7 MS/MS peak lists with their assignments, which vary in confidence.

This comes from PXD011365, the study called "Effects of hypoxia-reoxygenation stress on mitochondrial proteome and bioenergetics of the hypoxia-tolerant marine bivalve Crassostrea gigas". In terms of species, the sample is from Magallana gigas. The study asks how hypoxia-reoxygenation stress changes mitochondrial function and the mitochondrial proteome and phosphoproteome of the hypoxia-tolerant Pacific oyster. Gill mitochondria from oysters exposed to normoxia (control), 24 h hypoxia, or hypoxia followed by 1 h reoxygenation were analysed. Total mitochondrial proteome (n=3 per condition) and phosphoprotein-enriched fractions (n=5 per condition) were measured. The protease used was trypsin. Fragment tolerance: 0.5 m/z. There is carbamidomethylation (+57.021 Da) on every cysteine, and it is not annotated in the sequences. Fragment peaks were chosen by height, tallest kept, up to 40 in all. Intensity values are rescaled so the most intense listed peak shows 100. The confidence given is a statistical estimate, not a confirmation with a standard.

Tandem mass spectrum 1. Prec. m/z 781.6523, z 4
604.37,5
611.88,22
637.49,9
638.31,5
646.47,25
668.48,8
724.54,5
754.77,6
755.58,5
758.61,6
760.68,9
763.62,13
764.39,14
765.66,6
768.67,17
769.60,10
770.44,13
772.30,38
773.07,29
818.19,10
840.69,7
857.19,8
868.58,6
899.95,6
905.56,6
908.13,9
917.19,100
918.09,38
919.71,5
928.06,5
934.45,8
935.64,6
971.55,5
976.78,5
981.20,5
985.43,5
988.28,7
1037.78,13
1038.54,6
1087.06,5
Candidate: KSQIFSTAADNQPTVTIQVFEGERPMTK - 0.90
Residues the ladder does not order: K1-F5, S6-A9, D10-N11, T14-V15, T16-K28
Ion assignments: y_13(2+) (768.67); y_15(2+) (868.58); y_16(2+) (917.19); y_16(3+) (611.88); y_17(2+) (981.20); b_5 (604.37); b_9 (934.45); b_12(2+) (646.47); y_16-H2O(2+) (908.13); y_21-H2O(3+) (772.30); a_7 (764.39); y_14(2+) or y_7 (818.19)

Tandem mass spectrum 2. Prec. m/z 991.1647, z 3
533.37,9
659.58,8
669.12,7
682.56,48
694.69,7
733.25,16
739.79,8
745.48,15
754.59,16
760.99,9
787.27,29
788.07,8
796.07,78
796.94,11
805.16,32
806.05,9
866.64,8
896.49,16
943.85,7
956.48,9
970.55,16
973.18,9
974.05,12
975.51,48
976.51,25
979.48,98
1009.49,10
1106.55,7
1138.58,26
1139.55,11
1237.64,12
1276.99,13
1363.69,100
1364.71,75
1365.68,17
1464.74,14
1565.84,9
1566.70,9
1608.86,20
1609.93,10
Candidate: GTLQGHGGWVTQIATTPQYPDMVLSASR - 0.90
Residues the ladder does not order: G1-A14, P17-Q18, P20-V23, S25-R28
Ion assignments: y_5 (533.37); y_9 (975.51); y_10 (1138.58); y_12 (1363.69); y_12(2+) (682.56); y_13 (1464.74); y_14 (1565.84); b_15(2+) (754.59); b_16 (1608.86); b_16(2+) (805.16); b_24(2+) (1276.99); y_16-H2O(2+) (866.64); b_13-H2O(2+) (659.58); b_14-H2O(2+) (694.69); b_16-H2O(2+) (796.07); b_15-H2O(2+) or y_7-H2O (745.48); y_10 M+1 (1139.55); y_12 M+1 (1364.71); y_14 M+1 (1566.70); b_16 M+1 (1609.93)

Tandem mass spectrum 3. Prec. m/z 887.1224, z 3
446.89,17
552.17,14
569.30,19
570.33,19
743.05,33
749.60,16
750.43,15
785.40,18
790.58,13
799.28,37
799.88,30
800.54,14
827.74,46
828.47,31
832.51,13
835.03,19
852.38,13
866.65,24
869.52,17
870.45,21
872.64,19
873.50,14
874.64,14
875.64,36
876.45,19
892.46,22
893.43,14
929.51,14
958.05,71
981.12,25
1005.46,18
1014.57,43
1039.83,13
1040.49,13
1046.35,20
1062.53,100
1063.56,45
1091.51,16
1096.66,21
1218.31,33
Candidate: VVDYTTAKEYADQLGIPFLETSAK - 0.60
Ion assignments: y_8 (892.46); y_8(2+) (446.89); y_9 (1005.46); y_10 (1062.53); b_13(2+) (743.05); b_14(2+) (799.28); b_15(2+) (827.74); b_14-H2O(2+) (790.58); b_16-H2O(2+) (875.64); y_8 M+1 (893.43); y_10 M+1 (1063.56)

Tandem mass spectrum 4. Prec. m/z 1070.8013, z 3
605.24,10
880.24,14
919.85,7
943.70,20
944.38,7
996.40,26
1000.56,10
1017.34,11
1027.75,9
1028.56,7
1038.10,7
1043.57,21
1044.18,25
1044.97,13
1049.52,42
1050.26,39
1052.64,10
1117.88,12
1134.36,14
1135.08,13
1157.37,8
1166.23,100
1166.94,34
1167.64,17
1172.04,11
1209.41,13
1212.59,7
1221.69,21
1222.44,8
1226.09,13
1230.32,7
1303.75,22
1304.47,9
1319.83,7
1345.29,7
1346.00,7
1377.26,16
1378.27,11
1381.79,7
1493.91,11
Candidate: CPEAM(+15.99)FQPSFLGM(+15.99)ESSGIHETSYNSIMK - 0.65; CPEAM(+15.99)FQPSFLGMESSGIHETSYNSIM(+15.99)K - 0.25
Ion assignments (first sequence): y_10 (1209.41); y_17(2+) (944.38); y_18(2+) (1000.56); y_20(2+) (1117.88); y_21(2+) (1166.23); y_22(2+) (1230.32); y_23(2+) (1303.75); y_24(2+) (1377.26); b_5 (605.24); b_7 (880.24); b_12 (1381.79); b_20(2+) (1134.36); y_11-H2O (1304.47)

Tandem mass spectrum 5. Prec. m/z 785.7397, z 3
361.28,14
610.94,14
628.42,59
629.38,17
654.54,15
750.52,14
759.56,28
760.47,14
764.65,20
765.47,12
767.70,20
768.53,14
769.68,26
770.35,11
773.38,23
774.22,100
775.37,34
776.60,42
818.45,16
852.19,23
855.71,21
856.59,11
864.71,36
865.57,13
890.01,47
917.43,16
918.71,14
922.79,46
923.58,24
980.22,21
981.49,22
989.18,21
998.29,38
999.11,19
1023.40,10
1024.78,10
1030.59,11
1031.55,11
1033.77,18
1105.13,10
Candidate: KDLYANIVLSGGTTM(+15.99)FPGIADR - 0.90
Residues the ladder does not order: K1-Y4, A5-I7, S10-T13, M15-F16, P17-I19, D21-R22
Ion assignments: y_3 (361.28); y_6 (628.42); y_8 (922.79); y_9 (1023.40); y_15(2+) (769.68); y_18(2+) (918.71); b_7 (818.45); b_8 (917.43); b_9 (1030.59); b_16(2+) (864.71); b_19(2+) (998.29); b_20(2+) (1033.77); b_19-H2O(2+) (989.18); b_20-H2O(2+) (1024.78); y_6 M+1 (629.38)

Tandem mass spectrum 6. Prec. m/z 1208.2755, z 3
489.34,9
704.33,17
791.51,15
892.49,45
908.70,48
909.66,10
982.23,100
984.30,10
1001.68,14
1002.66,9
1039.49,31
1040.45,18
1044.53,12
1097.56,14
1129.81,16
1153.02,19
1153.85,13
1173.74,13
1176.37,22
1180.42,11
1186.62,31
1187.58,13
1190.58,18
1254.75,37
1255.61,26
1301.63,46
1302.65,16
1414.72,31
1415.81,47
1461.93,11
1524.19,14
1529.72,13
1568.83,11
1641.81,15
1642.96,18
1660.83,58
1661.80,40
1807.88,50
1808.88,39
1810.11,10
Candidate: EVGGEMVFEQVLDQVFPITSYPIAEINQNSIR - 0.60
Ion assignments: y_4 (489.34); y_9 (1044.53); y_11 (1254.75); y_16(2+) (908.70); y_17(2+) (982.23); y_20(2+) (1153.02); b_15 (1660.83); b_16 (1807.88); b_12-NH3 (1301.63); b_13-H2O (1415.81); b_15-H2O (1642.96); b_21-H2O(2+) (1176.37); y_11 M+1 (1255.61); b_12-NH3 M+1 (1302.65); b_15 M+1 (1661.80); b_16 M+1 (1808.88)

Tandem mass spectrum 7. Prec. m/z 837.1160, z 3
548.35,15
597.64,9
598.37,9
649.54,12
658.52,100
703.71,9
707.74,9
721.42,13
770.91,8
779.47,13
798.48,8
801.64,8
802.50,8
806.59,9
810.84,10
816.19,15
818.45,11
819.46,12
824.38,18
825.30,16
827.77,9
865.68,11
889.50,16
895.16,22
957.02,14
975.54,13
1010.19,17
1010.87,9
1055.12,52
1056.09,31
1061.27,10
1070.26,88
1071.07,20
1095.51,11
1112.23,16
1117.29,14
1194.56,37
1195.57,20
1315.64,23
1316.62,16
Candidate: EAGLPPGVINFVPADGPVFGDVITK - 0.90
Residues the ladder does not order: E1-L4, P5-V8, I9-F11, P13-G16, P17-V18, F19-K25
Ion assignments: y_7 (779.47); y_9 (975.54); y_13 (1315.64); y_13(2+) (658.52); y_14(2+) (707.74); y_17(2+) (895.16); y_21(2+) (1070.26); b_8 (721.42); b_11 (1095.51); b_12 (1194.56); b_12 M+1 (1195.57); y_13 M+1 (1316.62)